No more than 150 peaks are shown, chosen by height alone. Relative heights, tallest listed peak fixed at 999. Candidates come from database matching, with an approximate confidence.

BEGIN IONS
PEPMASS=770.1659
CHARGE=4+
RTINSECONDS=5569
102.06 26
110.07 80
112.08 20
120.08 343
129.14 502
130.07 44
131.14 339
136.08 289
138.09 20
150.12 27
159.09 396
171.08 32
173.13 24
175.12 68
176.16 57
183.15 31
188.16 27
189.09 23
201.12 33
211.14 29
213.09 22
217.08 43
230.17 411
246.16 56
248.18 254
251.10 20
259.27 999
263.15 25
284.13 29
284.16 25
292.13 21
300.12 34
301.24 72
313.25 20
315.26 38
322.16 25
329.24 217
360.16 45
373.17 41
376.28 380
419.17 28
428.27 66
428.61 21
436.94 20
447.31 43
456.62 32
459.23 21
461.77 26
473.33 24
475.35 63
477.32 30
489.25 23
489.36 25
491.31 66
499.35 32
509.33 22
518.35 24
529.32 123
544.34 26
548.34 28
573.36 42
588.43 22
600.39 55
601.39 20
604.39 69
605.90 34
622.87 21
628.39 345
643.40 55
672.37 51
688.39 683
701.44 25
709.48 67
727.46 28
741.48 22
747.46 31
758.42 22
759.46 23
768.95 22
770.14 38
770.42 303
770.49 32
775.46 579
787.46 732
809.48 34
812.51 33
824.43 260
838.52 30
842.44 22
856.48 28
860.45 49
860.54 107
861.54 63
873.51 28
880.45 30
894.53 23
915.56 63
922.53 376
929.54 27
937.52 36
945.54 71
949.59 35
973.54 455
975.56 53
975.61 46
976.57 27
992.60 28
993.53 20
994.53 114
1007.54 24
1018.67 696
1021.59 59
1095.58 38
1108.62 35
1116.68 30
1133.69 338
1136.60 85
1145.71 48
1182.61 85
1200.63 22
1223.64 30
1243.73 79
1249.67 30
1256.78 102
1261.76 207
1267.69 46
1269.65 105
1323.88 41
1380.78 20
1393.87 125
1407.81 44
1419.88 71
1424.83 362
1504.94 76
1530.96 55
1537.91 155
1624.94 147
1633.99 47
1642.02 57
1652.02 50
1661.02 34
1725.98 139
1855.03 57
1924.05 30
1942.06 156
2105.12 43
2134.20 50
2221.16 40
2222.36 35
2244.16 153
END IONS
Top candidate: (+229.16)-VPFDVWYSETSLYQN(+0.98)GK(+229.16)IDK(+229.16) 0.99
Theoretical neutral mass: 3076.6366 Da; Matched intensity: 52%; Bond coverage: 17 of 19; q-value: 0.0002; Taxon: Bacillus subtilis
Peak labels: 787.46 b(5)+ | 1018.67 y(5)+ | 688.39 b(4)+ | 129.14 tag reporter | 973.54 b(6)+ | 230.17 cleaved tag | 159.09 W immonium | 376.28 y(1)+ | 1424.83 y(8)+ | 120.08 F immonium | 131.14 tag reporter | 1133.69 y(6)+ | 136.08 Y immonium | 329.24 b(1)+ | 1261.76 y(7)+ | 1942.06 y(13)+ | 1537.91 y(9)+ | 1624.94 y(10)+ | 1725.98 y(11)+ | 1136.60 b(7)+ | 301.24 a(1)+ | 945.54 a(6)+ | 604.39 y(3)+ | 491.31 y(2)+ | 1855.03 y(12)+ | 246.16 y(2)++ | 643.40 internal-N(+0.98)GK(+229.16)I | 360.16 internal-PFD | 217.08 internal-SE | 2105.12 y(14)+ | 573.36 b(3)+ | 201.12 internal-SL | 171.08 internal-TS-H2O | 1223.64 b(8)+ | 1924.05 y(13)-H2O+ | 1116.68 y(6)-NH3+ | 102.06 E immonium | 173.13 internal-SL-CO | 189.09 internal-TS | 759.46 a(5)+ | 459.23 internal-PFDV | 622.87 y(7)-NH3++ | 292.13 internal-YQ | 251.10 internal-YS

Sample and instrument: Origin (species): Bacillus subtilis PY79. Conditions of this sample: strain: PY79; material: mature spores; extract: high pH reversed-phase peptide fraction; fraction: 6. The protein sample was treated with trypsin for digestion. Data were collected on Orbitrap Fusion.